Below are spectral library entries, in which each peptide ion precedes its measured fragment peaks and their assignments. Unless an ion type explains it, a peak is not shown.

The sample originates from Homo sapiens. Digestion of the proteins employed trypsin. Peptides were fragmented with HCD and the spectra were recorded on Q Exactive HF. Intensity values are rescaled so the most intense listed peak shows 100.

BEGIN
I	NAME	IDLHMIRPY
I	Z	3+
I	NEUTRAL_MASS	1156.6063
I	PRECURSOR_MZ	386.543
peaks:
104.053 / 2 "M immonium"
110.072 / 74 "H immonium"
112.088 / 2 "R-NH3 immonium"
136.076 / 4 "Y immonium"
201.124 / 33 "a2"
223.155 / 6 "int. LH-CO"
229.118 / 3 "b2"
241.111 / 3 "int. HM-CO"
251.150 / 14 "int. LH"
269.107 / 9 "int. HM"
270.192 / 3 "int. IR"
279.135 / 16 "y2"
366.177 / 31 "int. DLH"
382.191 / 3 "int. LHM"
401.234 / 9 "int. MIR"
408.713 / 100 "y6^2"
418.210 / 3 "y3-NH3"
435.234 / 12 "y3"
465.255 / 9 "y7^2"
497.219 / 6 "int. DLHM"
513.764 / 2 "y8-H2O^2"
514.263 / 2 "y8-H2O^2 13C"
522.769 / 28 "y8^2"
538.291 / 3 "int. HMIR"
548.320 / 43 "y4"
610.306 / 2 "b5"
679.360 / 98 "y5"
816.417 / 25 "y6"
END
Reliability: 99%

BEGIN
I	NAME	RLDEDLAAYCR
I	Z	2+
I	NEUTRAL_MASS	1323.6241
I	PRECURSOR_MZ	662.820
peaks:
102.056 / 6 "E immonium"
112.087 / 11 "R-NH3 immonium"
136.076 / 53 "Y immonium"
157.109 / 8 "y1-H2O"
158.092 / 9 "y1-NH3"
175.119 / 48 "y1"
261.102 / 17 "y2-NH3"
385.221 / 47 "b3"
424.166 / 17 "y3-NH3"
514.258 / 9 "b4"
612.258 / 10 "b5-NH3"
629.289 / 60 "b5"
653.816 / 12 "precursor-H2O^2"
654.306 / 100 "precursor-NH3^2"
696.349 / 66 "y6"
742.372 / 10 "b6"
811.377 / 13 "y7"
813.410 / 19 "b7"
867.423 / 8 "b8-NH3"
884.449 / 33 "b8"
940.419 / 41 "y8"
1047.504 / 7 "b9"
1055.449 / 14 "y9"
1150.512 / 13 "b10"
1168.524 / 20 "y10"
END
Reliability: 99%

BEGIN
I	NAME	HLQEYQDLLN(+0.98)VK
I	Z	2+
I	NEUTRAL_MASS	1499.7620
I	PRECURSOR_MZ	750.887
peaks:
101.072 / 7 "Q immonium"
102.056 / 8 "E immonium"
110.072 / 94 "H immonium"
129.103 / 40 "y1-H2O"
130.087 / 18 "y1-NH3"
136.076 / 22 "Y immonium"
147.113 / 44 "y1"
201.124 / 12 "int. DL-CO"
223.156 / 86 "a2"
229.119 / 6 "int. DL"
242.149 / 7 "int. LQ"
246.182 / 49 "y2"
251.150 / 100 "b2"
379.210 / 9 "b3"
457.706 / 6 "b7^2"
474.293 / 11 "y4"
508.249 / 17 "b4"
587.382 / 13 "y5"
671.316 / 11 "b5"
742.380 / 7 "precursor-NH3^2"
914.406 / 38 "b7"
993.527 / 12 "y8"
1027.490 / 17 "b8"
1122.568 / 15 "y9"
1140.568 / 6 "b9"
1233.609 / 16 "y10-NH3"
1250.627 / 35 "y10"
1255.602 / 27 "b10"
1363.714 / 16 "y11"
END
Reliability: 98%

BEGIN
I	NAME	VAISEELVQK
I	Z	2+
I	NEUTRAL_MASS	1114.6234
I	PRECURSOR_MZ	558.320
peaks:
101.072 / 16 "Q immonium"
102.056 / 25 "E immonium"
129.102 / 78 "y1-H2O"
130.087 / 34 "y1-NH3"
143.118 / 67 "a2"
147.113 / 61 "y1"
171.113 / 100 "b2"
257.161 / 10 "y2-H2O"
258.144 / 36 "y2-NH3"
275.172 / 25 "y2"
346.126 / 14 "int. SEE"
374.240 / 24 "y3"
459.208 / 25 "int. ISEE"
473.270 / 10 "y8^2"
487.325 / 13 "y4"
616.373 / 12 "y5"
745.404 / 27 "y6"
832.439 / 88 "y7"
928.500 / 14 "y8-NH3"
945.526 / 47 "y8"
END
Reliability: 99%

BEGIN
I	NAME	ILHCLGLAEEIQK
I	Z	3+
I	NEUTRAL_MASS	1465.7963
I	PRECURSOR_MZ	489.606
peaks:
101.072 / 22 "Q immonium"
102.055 / 43 "E immonium"
110.072 / 68 "H immonium"
129.103 / 98 "y1-H2O"
130.087 / 40 "y1-NH3"
147.113 / 100 "y1"
199.181 / 25 "a2"
242.151 / 17 "int. GLA"
257.161 / 24 "y2-H2O"
258.146 / 41 "y2-NH3"
275.172 / 32 "y2"
330.129 / 14 "int. AEE"
354.162 / 13 "int. LHC"
364.233 / 14 "b3"
388.256 / 30 "y3"
467.239 / 14 "b4"
517.299 / 38 "y4"
609.357 / 14 "a6"
637.350 / 76 "b6"
646.342 / 45 "y5"
717.379 / 53 "y6"
750.434 / 33 "b7"
END
Reliability: 98%